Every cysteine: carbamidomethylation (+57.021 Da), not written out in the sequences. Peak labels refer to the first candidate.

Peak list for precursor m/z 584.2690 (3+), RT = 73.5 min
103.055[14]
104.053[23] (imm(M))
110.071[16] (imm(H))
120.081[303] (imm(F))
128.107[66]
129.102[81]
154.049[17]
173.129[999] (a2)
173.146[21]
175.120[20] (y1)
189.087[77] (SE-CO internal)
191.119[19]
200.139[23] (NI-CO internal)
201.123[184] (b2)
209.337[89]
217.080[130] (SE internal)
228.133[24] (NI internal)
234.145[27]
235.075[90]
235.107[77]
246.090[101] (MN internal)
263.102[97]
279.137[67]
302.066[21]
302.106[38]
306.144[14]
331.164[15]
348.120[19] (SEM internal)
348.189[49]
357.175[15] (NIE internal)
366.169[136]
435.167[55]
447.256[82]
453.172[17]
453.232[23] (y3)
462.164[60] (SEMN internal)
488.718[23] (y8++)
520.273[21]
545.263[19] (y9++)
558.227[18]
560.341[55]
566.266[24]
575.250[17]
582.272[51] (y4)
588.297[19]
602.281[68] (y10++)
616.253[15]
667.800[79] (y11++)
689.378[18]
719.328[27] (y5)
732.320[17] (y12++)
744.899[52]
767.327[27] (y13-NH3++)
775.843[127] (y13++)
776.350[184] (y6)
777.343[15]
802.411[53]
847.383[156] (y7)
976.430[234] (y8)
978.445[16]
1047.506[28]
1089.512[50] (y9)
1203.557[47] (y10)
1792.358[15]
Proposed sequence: SISEMNIEAGHEFMR
P(correct): 0.99
Elemental formula: C73H115N21O25S2
Mass error: +2.1 ppm
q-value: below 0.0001

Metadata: Sample details: organism: Liquorilactobacillus hordei; strain: TMW 1.1822; material: whole culture cells; treatment: none (single culture); time: 10 hour; medium: water kefir medium. Cleaved with trypsin. Mass spectrometer: Q Exactive HF. Fragmentation method: HCD.